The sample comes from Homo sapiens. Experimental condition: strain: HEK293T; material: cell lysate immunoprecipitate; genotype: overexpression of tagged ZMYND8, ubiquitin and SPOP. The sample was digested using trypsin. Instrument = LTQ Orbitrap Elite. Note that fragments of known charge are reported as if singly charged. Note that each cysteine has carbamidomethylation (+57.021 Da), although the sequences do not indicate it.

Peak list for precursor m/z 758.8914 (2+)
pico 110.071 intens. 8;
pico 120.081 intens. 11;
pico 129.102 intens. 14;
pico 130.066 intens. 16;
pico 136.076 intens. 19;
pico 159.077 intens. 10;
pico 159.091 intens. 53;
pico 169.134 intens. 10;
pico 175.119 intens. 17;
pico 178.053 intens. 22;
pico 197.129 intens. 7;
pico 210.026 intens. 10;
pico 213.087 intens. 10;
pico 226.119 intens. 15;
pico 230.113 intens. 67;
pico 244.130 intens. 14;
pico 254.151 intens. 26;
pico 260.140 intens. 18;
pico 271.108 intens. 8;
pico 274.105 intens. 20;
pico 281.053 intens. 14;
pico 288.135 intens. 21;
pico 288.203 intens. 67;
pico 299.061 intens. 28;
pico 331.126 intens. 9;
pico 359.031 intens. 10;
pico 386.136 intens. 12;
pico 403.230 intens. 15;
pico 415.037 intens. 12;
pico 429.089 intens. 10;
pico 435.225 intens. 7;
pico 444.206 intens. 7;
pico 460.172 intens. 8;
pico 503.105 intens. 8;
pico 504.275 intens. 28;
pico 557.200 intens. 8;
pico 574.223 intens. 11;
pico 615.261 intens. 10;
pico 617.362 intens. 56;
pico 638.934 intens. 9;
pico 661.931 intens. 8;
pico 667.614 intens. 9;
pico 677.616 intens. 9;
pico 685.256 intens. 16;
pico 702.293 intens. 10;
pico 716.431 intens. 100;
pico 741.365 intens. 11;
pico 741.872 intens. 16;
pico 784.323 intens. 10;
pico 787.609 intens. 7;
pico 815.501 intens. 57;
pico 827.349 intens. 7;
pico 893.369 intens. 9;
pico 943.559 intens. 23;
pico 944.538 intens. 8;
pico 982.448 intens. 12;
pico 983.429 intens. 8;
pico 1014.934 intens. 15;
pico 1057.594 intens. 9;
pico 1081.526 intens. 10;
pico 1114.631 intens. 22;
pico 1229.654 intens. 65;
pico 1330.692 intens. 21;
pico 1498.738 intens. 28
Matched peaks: 716.431 -> y6; 288.203 -> y2; 1229.654 -> y11; 815.501 -> y7; 617.362 -> y5; 159.091 -> imm. W; 504.275 -> y4; 943.559 -> y8; 1114.631 -> y10; 288.135 -> b2; 1330.692 -> y12; 274.105 -> int. TDG; 260.140 -> a2; 175.119 -> y1; 685.256 -> b6-NH3; 403.230 -> y3; 574.223 -> b5; 702.293 -> b6; 784.323 -> b7-NH3; 1057.594 -> y9; 557.200 -> b5-NH3
Putative peptide: WTDGNQVVLTDLR
Probability: 99%
Other possibilities: n/a
Formula: C66H105N19O22 | Share of listed intensity explained: 53% | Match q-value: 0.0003 | From protein: WD repeat and coiled-coil-containing protein (WDCP, Q9H6R7) | Species: Homo sapiens | Observed mass: 1515.768 Da